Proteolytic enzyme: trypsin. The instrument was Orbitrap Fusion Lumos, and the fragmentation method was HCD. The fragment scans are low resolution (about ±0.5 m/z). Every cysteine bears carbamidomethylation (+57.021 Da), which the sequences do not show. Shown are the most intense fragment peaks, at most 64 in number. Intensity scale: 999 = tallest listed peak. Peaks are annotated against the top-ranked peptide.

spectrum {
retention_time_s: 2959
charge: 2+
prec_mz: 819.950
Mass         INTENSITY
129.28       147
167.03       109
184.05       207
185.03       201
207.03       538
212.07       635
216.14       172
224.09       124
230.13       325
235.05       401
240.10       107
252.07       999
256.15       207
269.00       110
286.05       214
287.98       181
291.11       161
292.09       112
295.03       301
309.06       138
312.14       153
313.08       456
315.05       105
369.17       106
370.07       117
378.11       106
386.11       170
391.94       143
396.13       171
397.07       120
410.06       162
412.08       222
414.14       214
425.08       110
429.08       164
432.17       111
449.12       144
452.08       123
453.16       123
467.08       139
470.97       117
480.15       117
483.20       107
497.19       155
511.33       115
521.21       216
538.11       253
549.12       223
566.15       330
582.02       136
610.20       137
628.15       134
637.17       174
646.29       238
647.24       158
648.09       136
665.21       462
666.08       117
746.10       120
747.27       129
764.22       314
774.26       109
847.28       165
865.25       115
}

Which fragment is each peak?
mz,ion
252.07,b2
665.21,b7
235.05,b2-NH3
566.15,b6
764.22,b8
538.11,a6
646.29,y6
549.12,y5 or b6-NH3
637.17,a7
847.28,b9-H2O
410.06,b4
291.11,b3-H2O
449.12,b5-H2O
391.94,b4-H2O
467.08,b5
309.06,b3
747.27,b8-NH3
224.09,a2
666.08,b7 isotope
865.25,b9
774.26,y7

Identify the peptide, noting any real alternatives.
HNGTGVVVTKPNTTTL
Estimated probability: 99%
Runners-up: nothing close